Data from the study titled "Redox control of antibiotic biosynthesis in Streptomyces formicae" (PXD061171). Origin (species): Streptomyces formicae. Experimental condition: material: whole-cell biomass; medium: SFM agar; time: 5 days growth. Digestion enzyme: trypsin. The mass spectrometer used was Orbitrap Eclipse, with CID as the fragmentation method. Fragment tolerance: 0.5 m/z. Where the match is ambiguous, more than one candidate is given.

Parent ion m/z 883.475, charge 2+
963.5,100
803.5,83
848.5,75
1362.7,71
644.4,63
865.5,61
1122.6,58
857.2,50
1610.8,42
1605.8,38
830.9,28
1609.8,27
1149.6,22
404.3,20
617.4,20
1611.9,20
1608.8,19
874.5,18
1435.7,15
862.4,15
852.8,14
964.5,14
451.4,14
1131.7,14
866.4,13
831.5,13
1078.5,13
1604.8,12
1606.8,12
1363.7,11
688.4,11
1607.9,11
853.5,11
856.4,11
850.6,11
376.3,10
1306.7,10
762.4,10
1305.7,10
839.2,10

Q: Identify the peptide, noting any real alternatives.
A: [TMTpro]-VGGVADGFDLAEVGR
Confidence: 99%

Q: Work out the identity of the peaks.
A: 376.3 a1, 404.3 b1, 617.4 b4, 644.4 y6, 688.4 b5, 803.5 b6, 874.5 precursor-H2O 2+, 963.5 y9, 964.5 y9 iso1, 1078.5 y10, 1122.6 b9, 1149.6 y11, 1305.7 y13, 1306.7 b11, 1362.7 y14, 1363.7 y14 iso1, 1435.7 b12

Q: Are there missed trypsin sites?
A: Zero missed sites.

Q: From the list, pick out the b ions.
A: b1, b4, b5, b6, b9, b11 and b12.

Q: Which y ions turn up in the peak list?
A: y6, y9, y10, y11, y13 and y14.

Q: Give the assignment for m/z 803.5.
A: m/z 803.5 is b6: the first 6 residues (VGGVAD), charge 1+.